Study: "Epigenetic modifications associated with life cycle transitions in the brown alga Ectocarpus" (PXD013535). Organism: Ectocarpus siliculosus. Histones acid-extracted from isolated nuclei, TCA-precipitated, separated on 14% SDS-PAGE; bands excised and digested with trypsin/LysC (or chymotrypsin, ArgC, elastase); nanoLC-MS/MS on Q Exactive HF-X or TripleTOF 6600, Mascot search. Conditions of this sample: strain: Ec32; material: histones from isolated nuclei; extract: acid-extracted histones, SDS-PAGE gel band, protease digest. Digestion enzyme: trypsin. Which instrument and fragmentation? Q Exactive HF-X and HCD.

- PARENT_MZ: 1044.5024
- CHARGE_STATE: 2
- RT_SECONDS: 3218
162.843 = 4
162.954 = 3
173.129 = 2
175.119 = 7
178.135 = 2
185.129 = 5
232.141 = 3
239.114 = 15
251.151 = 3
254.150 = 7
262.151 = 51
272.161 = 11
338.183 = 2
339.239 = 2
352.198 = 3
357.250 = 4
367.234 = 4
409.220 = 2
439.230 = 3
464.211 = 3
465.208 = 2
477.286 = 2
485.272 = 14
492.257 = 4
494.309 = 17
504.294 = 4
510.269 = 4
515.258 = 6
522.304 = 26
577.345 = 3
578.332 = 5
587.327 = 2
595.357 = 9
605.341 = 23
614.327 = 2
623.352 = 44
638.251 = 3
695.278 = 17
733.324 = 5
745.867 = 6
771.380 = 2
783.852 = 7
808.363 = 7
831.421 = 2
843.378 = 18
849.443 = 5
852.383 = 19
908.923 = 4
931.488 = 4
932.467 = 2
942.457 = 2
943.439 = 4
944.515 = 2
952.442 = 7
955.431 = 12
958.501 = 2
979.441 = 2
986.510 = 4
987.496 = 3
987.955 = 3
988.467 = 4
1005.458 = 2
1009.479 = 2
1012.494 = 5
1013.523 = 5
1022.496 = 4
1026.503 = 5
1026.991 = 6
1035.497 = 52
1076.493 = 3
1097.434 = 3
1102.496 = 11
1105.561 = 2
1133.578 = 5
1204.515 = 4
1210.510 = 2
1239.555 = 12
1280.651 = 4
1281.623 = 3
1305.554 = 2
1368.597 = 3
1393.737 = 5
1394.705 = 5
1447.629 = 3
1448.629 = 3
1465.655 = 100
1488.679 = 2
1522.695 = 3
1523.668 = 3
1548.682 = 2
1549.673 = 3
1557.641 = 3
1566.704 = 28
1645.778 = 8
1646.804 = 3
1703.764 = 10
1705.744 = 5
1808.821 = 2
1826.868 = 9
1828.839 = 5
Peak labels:
175.12: y1
262.15: y2
464.21: y4
638.25: y5
695.28: y6
808.36: y7
955.43: y8
1102.50: y9
1239.56: y10
1368.60: y11
1465.66: y12
733.32: y12++
1566.70: y13
783.85: y13++
1703.76: y14
852.38: y14++
908.92: y15++
952.44: y16++
987.96: y17++
185.13: b2
272.16: b3
522.30: b5
623.35: b6
849.44: b8
986.51: b9
1133.58: b10
1280.65: b11
1393.74: b12
1826.87: b16
1447.63: y12-H2O
1448.63: y12-NH3
1548.68: y13-H2O
1549.67: y13-NH3
843.38: y14-H2O++
943.44: y16-H2O++
979.44: y17-NH3++
254.15: b3-H2O
367.23: b4-H2O
504.29: b5-H2O
605.34: b6-H2O
494.31: a5
595.36: a6
1035.50: parent-H2O++
239.11: internal HT
251.15: internal IH
338.18: internal SIH
352.20: internal IHT
409.22: internal ASIH
439.23: internal SIHT
465.21: internal HTPE
771.38: internal PEHFFI
Sequence: LASIHTPEHFFIGC[+71.0371]SDSR, probable, 90%
Chemical formula: C92H138N26O28S
Calculated mass: 2086.9895 Da
Error: +0.4 ppm
Backbone bonds with an ion: 16 of 17
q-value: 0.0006
Measured neutral mass: 2086.990 Da